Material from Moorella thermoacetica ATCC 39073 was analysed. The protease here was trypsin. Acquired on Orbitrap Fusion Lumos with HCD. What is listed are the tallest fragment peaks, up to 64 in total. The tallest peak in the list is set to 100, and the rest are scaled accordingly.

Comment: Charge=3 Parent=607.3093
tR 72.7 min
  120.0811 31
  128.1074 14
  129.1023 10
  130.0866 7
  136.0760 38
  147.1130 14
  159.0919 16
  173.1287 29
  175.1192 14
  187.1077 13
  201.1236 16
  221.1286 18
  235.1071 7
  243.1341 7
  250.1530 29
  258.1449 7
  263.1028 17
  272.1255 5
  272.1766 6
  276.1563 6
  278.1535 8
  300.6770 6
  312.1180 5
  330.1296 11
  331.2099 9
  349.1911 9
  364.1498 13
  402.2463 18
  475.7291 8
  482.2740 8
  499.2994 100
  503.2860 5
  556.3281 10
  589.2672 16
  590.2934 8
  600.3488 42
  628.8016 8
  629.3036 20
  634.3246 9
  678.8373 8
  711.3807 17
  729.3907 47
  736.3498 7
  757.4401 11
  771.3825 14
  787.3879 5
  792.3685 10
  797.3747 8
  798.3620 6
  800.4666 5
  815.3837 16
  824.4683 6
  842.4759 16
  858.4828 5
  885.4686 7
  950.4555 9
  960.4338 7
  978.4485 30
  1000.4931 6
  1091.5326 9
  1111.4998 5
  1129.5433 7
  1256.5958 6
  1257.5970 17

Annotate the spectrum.
175.1192 (y1 +R), 331.2099 (y3 +GV), 402.2463 (y4 +A), 499.2994 (y5 +P), 250.1530 (y5++), 600.3488 (y6 +T), 300.6770 (y6++), 729.3907 (y7 +E), 842.4759 (y8 +L), 815.3837 (b7), 978.4485 (b8 +Y), 1091.5326 (b9 +L), 482.2740 (y5-NH3), 711.3807 (y7-H2O), 824.4683 (y8-H2O), 797.3747 (b7-H2O), 960.4338 (b8-H2O), 736.3498 (b13-H2O++), 272.1766 (a2), 787.3879 (a7), 950.4555 (a8), 235.1071 (int. SF), 243.1341 (int. LE), 120.0811 (imm. F), 136.0760 (imm. Y), 159.0919 (imm. W)

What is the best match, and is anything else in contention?
  WLGHSSFYLETPAGVR, 0.99
Probably co-isolated: VTFDVGAEDIHMNIEK [z=3] - 147.1130 (y1), 201.1236 (b2), 276.1563 (y2), 503.2860 (y4), 634.3246 (y5), 771.3825 (y6), 1256.5958 (y11)